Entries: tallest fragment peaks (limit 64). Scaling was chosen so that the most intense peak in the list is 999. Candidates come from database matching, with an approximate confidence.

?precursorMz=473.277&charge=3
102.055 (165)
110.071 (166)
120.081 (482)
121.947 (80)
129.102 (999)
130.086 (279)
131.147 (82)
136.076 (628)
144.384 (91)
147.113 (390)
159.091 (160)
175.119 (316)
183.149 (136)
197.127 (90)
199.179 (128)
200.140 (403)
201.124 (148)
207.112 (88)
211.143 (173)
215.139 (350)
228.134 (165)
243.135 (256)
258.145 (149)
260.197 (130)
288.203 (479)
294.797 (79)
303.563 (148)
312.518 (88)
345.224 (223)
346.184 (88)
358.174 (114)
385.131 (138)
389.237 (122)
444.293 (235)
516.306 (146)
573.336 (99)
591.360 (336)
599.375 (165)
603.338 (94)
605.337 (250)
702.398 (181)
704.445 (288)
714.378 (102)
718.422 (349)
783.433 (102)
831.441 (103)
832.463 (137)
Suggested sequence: KETNIQLFVGLR - 99%
Mods: none | Calculated monoisotopic mass: 1416.8089 Da | Backbone bonds with an ion: 7 of 11 | From protein: Selenocysteine-specific elongation factor (EEFSEC, A0AAA9TPD5) | Residues: 490-501 | Taxon: Bos taurus | Precursor neutral mass: 1416.809 Da
Peak labels: immonium E (102.055); immonium F (120.081); y1 (175.119); b2 (258.145); y2 (288.203); y3 (345.224); y4 (444.293); y5 (591.360); y6 (704.445); b6 (714.378)

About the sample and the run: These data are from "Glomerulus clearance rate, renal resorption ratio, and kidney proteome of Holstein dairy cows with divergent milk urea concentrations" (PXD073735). Organism of origin: Bos taurus. Sample details: strain: German Holstein; material: kidney cortex and medulla; medium: total mixed ration, 15% crude protein. Digestion: trypsin. What were the spectra measured on? Q Exactive HF.